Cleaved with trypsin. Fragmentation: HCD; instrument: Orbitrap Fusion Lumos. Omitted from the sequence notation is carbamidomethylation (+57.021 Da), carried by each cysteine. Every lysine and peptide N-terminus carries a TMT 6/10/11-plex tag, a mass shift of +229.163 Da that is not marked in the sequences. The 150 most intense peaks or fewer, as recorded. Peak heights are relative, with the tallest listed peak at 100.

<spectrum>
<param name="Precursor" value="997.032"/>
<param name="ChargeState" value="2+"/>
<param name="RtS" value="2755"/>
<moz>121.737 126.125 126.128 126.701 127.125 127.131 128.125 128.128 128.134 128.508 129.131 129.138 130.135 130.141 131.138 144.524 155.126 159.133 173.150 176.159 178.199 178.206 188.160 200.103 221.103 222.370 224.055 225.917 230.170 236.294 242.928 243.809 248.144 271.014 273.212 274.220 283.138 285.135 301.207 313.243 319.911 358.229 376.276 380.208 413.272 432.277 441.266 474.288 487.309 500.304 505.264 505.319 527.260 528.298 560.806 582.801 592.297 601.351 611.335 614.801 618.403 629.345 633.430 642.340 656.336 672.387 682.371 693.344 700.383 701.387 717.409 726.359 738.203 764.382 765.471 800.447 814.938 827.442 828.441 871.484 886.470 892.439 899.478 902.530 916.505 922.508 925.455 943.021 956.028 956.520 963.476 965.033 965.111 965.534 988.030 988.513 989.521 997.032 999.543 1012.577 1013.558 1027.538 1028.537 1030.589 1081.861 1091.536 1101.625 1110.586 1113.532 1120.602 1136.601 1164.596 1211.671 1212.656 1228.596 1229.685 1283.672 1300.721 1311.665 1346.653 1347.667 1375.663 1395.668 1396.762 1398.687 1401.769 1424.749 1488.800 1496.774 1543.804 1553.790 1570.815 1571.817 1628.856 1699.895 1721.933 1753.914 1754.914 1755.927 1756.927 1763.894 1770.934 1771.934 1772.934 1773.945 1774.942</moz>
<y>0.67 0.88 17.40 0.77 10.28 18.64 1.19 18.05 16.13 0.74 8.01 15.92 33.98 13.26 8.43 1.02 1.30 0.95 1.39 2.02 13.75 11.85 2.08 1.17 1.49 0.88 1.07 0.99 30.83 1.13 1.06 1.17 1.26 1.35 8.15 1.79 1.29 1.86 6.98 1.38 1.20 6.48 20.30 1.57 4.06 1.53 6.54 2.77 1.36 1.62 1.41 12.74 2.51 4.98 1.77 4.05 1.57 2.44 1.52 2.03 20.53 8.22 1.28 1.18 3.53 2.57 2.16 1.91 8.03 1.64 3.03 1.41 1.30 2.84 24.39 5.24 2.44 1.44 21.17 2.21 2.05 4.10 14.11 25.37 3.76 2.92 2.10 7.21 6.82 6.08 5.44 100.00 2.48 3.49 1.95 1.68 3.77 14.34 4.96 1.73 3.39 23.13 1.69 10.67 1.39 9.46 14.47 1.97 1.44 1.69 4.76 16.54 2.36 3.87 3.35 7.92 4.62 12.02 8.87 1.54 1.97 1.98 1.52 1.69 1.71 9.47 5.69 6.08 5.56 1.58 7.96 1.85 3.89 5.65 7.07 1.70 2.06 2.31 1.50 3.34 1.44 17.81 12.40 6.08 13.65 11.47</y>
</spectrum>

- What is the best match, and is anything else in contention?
  AGM(ox)STAQAQHFLEK (high)

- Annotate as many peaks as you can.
  126.125 reporter ion | 126.128 reporter ion | 127.125 reporter ion | 127.131 reporter ion | 128.125 reporter ion | 128.128 reporter ion | 128.134 reporter ion | 129.131 reporter ion | 129.138 reporter ion | 130.135 reporter ion | 130.141 reporter ion | 131.138 reporter ion | 230.170 intact tag | 273.212 a1 | 301.207 b1 | 358.229 b2 | 376.276 y1 | 441.266 b3-CH4SO | 487.309 y2-H2O | 505.264 b3 | 505.319 y2 | 527.260 int HFLE | 528.298 b4-CH4SO | 592.297 b4 | 614.801 b10++ | 618.403 y3 | 629.345 b5-CH4SO | 693.344 b5 | 700.383 b6-CH4SO | 701.387 b6-CH4SO isotope | 764.382 b6 | 765.471 y4 | 828.441 b7-CH4SO | 892.439 b7 | 899.478 b8-CH4SO | 902.530 y5 | 963.476 b8 | 965.033 precursor-CH4SO++ | 965.534 precursor-CH4SO++ isotope | 988.030 precursor-H2O++ | 988.513 precursor-NH3++ | 997.032 precursor++ | 1012.577 y6-H2O | 1013.558 y6-NH3 | 1027.538 b9-CH4SO | 1028.537 b9-CH4SO isotope | 1030.589 y6 | 1091.536 b9 | 1101.625 y7 | 1164.596 b10-CH4SO | 1211.671 y8-H2O | 1212.656 y8-NH3 | 1228.596 b10 | 1229.685 y8 | 1300.721 y9 | 1311.665 b11-CH4SO | 1347.667 a11 | 1375.663 b11 | 1401.769 y10 | 1424.749 b12-CH4SO | 1488.800 y11 | 1553.790 b13-CH4SO | 1628.856 y13-CH4SO

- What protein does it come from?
  Glutathione S-transferase kappa 1 (Gstk1, Q9DCM2), residues 145 to 158.